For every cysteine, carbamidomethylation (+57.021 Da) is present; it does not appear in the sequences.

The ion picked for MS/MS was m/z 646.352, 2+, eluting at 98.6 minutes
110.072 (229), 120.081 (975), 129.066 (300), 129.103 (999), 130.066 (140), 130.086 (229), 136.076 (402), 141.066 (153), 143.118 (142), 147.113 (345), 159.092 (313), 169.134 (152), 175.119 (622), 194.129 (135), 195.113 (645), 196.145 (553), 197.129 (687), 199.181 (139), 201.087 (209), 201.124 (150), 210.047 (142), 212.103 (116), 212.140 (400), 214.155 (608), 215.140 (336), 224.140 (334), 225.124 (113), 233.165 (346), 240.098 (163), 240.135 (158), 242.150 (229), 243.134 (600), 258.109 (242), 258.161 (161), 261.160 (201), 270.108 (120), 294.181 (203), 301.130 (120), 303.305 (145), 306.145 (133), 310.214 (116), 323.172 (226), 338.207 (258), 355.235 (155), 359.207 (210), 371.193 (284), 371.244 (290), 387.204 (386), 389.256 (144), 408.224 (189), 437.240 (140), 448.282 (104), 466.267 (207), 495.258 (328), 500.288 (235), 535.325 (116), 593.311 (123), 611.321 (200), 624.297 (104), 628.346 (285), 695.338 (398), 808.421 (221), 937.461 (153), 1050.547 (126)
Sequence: QLLEIAESNFK, secure
Calculated monoisotopic mass: 1290.6820 Da; Matched intensity: 36%; Bond coverage: 9 of 10; From protein: Ankyrin repeat domain-containing protein 42 (Ankrd42, Q3V096); Taxon: Mus musculus
Peak labels: 147.11 y1 | 294.18 y2 | 408.22 y3 | 495.26 y4 | 624.30 y5 | 695.34 y6 | 808.42 y7 | 937.46 y8 | 1050.55 y9 | 242.15 b2 | 355.24 b3 | 129.10 y1-18 | 130.09 y1-17 | 224.14 b2-18 | 225.12 b2-17 | 338.21 b3-17 | 466.27 b4-18 | 214.16 a2 | 120.08 imm F

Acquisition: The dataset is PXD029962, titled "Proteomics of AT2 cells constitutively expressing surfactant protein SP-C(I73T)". The sample derives from Mus musculus. Sample conditions: strain: C57BL/6J; material: isolated lung alveolar type 2 cells; genotype: Sftpc I73T knock-in (I73T/CreERT). Proteins were proteolysed with trypsin. Note that the data were acquired on Q Exactive HF with HCD fragmentation.